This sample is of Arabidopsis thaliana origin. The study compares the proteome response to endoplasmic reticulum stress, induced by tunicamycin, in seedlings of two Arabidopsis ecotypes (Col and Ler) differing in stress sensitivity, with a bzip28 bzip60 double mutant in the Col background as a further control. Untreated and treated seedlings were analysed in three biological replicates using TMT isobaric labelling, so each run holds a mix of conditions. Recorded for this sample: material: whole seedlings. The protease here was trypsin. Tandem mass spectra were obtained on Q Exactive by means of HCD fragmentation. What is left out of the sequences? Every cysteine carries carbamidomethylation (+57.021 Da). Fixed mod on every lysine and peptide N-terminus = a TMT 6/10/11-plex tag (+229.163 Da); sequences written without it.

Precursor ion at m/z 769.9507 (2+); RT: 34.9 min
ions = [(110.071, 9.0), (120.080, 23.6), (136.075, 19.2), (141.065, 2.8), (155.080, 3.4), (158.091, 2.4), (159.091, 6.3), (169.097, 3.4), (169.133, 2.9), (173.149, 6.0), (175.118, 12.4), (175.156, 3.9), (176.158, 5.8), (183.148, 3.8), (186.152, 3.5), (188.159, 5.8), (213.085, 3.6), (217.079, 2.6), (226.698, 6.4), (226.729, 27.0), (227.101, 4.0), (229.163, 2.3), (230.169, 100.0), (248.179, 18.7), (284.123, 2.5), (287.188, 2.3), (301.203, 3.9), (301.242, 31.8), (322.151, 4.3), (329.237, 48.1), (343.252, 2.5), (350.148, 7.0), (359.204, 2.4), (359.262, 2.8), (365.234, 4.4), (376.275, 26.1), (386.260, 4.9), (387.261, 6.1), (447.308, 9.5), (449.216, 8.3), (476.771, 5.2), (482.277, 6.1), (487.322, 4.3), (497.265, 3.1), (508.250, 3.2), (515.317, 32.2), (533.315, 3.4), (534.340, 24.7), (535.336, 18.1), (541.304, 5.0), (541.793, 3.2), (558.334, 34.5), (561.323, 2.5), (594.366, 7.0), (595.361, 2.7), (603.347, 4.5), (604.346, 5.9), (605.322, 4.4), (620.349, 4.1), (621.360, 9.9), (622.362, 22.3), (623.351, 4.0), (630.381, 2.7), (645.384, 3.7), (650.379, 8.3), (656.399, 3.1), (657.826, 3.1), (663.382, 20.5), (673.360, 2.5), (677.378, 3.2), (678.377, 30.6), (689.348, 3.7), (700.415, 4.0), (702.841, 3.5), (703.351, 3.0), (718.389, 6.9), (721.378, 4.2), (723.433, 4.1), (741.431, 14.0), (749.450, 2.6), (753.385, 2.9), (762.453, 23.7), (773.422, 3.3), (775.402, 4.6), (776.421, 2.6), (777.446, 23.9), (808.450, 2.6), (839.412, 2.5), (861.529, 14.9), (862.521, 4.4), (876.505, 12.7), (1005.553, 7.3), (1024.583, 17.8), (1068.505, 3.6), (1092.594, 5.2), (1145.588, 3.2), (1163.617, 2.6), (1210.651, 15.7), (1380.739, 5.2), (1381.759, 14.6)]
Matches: {"VWYVVESAK": "confident, 99%"}
Monoisotopic mass: 1537.8910 Da | Mass error: -2.7 ppm | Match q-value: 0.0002 | Observed mass: 1537.887 Da | Stretches of unproven order: none
Peak assignments: 230.169 (tag ion) | 329.237 (b1) | 515.317 (b2) | 301.242 (a1) | 678.377 (b3) | 376.275 (y1) | 534.340 (y3) | 777.446 (b4) | 762.453 (y5) | 663.382 (y4) | 136.075 (imm Y) | 535.336 (y3 13C) | 1024.583 (y7) | 1210.651 (y8) | 861.529 (y6) | 876.505 (b5) | 447.308 (y2) | 650.379 (a3) | 449.216 (int(WYV)) | 1005.553 (b6) | 350.148 (int(WY)) | 159.091 (imm W) | 1092.594 (b7) | 862.521 (y6 13C) | 487.322 (a2) | 322.151 (int(WY-CO)) | 645.384 (y4-H2O) | 1145.588 (b8-H2O) | 1163.617 (b8) | 217.079 (int(ES)) | 749.450 (a4)